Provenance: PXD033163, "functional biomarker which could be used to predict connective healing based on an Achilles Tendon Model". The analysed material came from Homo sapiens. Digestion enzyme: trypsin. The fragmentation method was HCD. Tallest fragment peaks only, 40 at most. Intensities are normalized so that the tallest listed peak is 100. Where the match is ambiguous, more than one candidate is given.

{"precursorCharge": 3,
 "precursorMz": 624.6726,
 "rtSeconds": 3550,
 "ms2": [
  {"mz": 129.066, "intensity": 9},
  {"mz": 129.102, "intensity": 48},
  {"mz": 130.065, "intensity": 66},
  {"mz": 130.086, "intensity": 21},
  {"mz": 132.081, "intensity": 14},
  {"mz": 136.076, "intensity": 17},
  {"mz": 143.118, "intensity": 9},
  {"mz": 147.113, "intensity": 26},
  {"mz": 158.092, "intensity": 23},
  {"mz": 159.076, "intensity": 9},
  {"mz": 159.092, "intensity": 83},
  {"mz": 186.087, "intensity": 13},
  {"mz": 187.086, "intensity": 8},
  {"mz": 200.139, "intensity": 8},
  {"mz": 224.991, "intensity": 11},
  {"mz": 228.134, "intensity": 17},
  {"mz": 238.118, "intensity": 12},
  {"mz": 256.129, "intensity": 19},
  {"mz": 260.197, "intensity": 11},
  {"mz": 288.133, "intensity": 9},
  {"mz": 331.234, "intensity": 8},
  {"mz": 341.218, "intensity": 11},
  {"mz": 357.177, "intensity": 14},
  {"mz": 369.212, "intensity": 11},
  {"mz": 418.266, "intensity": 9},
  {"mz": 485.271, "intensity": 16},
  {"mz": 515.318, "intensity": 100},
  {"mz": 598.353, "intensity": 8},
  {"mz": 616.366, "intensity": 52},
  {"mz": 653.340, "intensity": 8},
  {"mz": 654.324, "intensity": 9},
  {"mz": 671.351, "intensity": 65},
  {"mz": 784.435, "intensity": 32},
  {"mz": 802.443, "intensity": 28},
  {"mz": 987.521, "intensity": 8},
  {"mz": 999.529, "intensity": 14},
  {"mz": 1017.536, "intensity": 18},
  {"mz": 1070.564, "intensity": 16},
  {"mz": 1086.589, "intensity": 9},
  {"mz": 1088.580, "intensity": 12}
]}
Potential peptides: {"QAPVAAVFAGSPQLM(ox)GAIK": 0.90}
Modified residues: oxidation on M15 | Mass error: -0.8 ppm | Bond coverage: 6 of 18 | Taxon: Homo sapiens | Precursor neutral mass: 1870.996 Da | Order taken from the database: Q1-F8, G10-S11, P12-G16
Ion assignments: y1-H2O 129.102, y1-NH3 130.086, y1 147.113, y2 260.197, y3 331.234, b8 784.435, b11 999.529, y10 1017.536, y11-H2O 1070.564, y11 1088.580